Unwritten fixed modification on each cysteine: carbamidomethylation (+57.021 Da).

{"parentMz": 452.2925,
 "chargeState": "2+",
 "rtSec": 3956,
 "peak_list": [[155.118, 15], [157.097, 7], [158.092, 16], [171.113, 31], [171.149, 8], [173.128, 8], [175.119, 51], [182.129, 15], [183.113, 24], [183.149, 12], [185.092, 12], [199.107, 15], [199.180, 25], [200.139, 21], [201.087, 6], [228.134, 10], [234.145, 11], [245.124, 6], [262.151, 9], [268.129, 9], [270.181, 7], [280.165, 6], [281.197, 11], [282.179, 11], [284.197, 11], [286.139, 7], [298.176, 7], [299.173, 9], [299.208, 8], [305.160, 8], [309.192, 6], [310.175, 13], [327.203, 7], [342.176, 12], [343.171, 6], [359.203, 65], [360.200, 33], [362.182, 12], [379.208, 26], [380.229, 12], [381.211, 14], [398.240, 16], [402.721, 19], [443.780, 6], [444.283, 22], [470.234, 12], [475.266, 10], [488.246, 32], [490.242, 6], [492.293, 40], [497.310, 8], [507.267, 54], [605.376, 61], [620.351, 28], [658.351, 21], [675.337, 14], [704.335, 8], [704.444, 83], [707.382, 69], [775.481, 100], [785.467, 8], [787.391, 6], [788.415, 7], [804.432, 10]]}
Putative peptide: KAVLLGFR (99%)
Formula: C43H74N12O9 | Error: +0.3 ppm | Cleavages seen: 6 of 7 | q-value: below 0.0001 | Organism: Ruegeria pomeroyi | Measured neutral mass: 902.570 Da | Order not shown by the fragments: G6-F7
Fragment ions: y1 at 175.119, y3 at 379.208, y4 at 492.293, y5 at 605.376, y6 at 704.444, y7 at 775.481, b2 at 200.139, b3 at 299.208, y1-NH3 at 158.092, y2-NH3 at 305.160, y3-NH3 at 362.182, y4-NH3 at 475.266, b2-H2O at 182.129, b2-NH3 at 183.113, b3-H2O at 281.197, b3-NH3 at 282.179, p-NH3²⁺ at 443.780, int AV at 171.113, int AVL at 284.197
Looks chimeric with: QVVAVAEGIEPSR (3+, m/z 452.25): b2 at 228.134, y2 at 262.151, b3 at 327.203, y3 at 359.203, b4 at 398.240, y4 at 488.246, b5 at 497.310, y6 at 658.351, y7 at 787.391

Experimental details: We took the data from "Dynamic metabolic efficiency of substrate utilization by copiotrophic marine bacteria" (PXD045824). The study covers Alteromonas macleodii and Ruegeria pomeroyi DSS-3. The sample: strain: DSS-3; material: cells; medium: glucose + acetate. Proteins were cut into peptides with trypsin. Tandem mass spectra were obtained on Orbitrap Fusion.